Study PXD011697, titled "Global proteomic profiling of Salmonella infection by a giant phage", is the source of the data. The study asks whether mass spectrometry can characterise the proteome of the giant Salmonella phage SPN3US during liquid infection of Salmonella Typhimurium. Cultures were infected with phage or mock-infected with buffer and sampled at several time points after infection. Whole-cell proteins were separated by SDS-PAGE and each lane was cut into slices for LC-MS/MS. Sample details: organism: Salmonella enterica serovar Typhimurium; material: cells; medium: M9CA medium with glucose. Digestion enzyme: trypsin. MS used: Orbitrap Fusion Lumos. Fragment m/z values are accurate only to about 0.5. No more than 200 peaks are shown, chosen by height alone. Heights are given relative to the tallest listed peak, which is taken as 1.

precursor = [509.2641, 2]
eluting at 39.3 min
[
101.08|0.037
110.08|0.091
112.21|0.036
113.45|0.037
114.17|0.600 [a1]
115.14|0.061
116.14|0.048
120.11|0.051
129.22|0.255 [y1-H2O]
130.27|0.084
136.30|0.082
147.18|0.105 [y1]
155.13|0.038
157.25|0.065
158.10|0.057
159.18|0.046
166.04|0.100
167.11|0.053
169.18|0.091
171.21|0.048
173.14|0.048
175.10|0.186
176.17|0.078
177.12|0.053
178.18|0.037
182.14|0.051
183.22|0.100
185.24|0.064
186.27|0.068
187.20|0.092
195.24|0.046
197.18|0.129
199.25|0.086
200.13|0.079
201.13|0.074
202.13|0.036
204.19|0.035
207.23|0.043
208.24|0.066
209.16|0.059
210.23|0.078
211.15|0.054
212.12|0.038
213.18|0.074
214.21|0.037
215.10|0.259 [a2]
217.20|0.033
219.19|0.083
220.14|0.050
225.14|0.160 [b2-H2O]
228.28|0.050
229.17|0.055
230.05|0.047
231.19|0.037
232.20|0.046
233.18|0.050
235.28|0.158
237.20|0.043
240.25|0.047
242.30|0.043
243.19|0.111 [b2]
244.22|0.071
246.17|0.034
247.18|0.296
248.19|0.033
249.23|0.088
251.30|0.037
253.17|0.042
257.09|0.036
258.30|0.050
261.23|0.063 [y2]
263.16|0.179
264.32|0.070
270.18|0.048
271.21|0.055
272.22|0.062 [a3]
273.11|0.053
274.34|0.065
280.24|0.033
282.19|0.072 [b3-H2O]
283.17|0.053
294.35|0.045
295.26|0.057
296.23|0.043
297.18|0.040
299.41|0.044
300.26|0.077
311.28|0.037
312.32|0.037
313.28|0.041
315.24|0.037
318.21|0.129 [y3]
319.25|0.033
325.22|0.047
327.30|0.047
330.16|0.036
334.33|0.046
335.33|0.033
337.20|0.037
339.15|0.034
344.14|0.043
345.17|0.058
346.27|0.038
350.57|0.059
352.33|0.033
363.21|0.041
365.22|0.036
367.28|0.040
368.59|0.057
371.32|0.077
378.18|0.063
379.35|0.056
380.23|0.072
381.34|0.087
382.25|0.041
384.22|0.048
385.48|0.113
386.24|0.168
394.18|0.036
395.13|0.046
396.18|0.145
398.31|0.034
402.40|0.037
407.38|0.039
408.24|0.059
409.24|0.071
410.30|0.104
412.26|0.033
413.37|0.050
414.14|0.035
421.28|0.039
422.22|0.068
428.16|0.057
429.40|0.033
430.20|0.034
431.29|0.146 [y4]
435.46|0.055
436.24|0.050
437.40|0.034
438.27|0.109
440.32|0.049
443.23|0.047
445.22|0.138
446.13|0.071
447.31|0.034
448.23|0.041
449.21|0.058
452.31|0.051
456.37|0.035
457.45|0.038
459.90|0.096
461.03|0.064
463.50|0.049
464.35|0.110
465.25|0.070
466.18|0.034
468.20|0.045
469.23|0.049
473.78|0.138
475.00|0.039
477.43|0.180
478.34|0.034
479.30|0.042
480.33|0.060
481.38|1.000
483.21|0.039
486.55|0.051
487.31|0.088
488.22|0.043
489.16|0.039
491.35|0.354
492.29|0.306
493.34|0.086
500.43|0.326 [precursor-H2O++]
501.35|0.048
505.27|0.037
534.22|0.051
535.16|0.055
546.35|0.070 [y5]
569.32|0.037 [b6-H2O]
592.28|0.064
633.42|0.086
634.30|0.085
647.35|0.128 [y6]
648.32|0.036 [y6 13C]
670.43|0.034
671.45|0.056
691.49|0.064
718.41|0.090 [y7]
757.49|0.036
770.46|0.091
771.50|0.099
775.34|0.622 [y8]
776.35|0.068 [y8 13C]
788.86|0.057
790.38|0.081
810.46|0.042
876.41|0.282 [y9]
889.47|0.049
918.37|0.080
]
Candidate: [Acetyl]-VTGATDLGNK
Match confidence: 0.85
Next best: -
Mass error: -0.2 ppm | Bonds covered: 9 of 9 | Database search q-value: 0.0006 | Measured neutral mass: 1016.514 Da